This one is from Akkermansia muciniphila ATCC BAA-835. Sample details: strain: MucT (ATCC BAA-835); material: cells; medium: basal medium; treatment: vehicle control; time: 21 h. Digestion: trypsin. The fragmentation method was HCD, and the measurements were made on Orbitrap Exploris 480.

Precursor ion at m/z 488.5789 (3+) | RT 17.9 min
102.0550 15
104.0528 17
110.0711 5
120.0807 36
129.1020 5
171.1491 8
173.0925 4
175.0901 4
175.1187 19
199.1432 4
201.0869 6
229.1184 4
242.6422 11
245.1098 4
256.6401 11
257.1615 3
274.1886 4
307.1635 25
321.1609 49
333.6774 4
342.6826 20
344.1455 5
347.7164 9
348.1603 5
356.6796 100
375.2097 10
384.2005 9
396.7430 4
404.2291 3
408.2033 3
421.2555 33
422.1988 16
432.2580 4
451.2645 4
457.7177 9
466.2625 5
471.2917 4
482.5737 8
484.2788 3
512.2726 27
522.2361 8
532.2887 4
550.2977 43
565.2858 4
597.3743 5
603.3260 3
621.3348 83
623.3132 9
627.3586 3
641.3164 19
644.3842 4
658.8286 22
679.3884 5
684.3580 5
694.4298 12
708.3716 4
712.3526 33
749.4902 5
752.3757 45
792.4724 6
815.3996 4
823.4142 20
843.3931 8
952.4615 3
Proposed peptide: FARHEAMAEFVR
Est. probability: 0.99
Lower-ranked matches: none in contention
Elemental formula: C65H98N20O17S | Theoretical neutral mass: 1462.7140 Da | Error: +0.6 ppm | Explained intensity: 79% | Bonds covered: 11 of 11 | Protein match: Alanine--glyoxylate transaminase (Amuc_0703, B2UQ05) | Position in protein: 262-273
Peak labels:
immonium E: 102.0550
immonium M: 104.0528
immonium H: 110.0711
immonium F: 120.0807
internal EA-28: 173.0925
y1: 175.1187
internal EA: 201.0869
b4^2: 256.6401
y2-17: 257.1615
y2: 274.1886
b5^2: 321.1609
b6^2: 356.6796
b3: 375.2097
y3-17: 404.2291
y3: 421.2555
b7^2: 422.1988
b8^2: 457.7177
precursor-18^3: 482.5737
a4: 484.2788
b4: 512.2726
b9^2: 522.2361
y4-18: 532.2887
y4: 550.2977
y5-18: 603.3260
y5: 621.3348
y10^2: 623.3132
b5: 641.3164
y11^2: 658.8286
a6: 684.3580
b6: 712.3526
y6: 752.3757
a7: 815.3996
y7: 823.4142
b7: 843.3931
y8: 952.4615